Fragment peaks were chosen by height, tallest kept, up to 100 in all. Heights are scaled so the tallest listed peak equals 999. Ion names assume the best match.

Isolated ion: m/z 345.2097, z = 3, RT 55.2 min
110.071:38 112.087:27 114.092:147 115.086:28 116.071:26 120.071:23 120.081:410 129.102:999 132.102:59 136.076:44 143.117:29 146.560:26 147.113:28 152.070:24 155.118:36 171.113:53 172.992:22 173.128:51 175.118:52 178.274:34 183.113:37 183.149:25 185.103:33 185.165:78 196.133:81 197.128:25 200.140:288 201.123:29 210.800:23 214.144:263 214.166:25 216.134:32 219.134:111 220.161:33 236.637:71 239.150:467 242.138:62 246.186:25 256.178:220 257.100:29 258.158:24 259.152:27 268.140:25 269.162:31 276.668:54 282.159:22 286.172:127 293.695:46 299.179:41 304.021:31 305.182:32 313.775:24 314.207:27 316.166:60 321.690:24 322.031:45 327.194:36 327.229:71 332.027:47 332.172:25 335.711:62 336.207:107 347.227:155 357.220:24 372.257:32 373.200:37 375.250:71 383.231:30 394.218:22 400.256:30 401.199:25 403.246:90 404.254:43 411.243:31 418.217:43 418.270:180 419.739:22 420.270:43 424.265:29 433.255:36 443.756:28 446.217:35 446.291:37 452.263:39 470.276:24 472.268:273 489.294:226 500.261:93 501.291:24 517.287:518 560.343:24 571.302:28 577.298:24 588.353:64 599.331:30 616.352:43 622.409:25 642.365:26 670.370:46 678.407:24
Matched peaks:
132.102,y1+ +L
219.134,y2+ +S
347.227,y3+ +K
418.270,y4+ +A
256.178,b2+ +VR
403.246,b3+ +F
517.287,b4+ +N
259.152,b4++
616.352,b5+ +V
114.092,y1-H2O+
201.123,y2-H2O+
400.256,y4-H2O+
239.150,b2-NH3+
120.081,b2-NH3++
500.261,b4-NH3+
599.331,b5-NH3+
670.370,b6-NH3+
375.250,a3+
489.294,a4+
418.217,int(RFN)
112.087,immonium R-NH3
ID: VRFNVAKSL
Conf.: near certain
Could also be: nothing close
PTMs: none
Precursor mass error: -0.7 ppm
Bonds covered: 7 of 8
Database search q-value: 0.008
Precursor neutral mass: 1032.607 Da
Residues the ladder does not order: V1-R2

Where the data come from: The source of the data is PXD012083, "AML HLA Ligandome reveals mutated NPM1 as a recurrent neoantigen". Sample origin: Homo sapiens. Sample preparation did not include digestion with a protease. MS2 fragmentation method: HCD.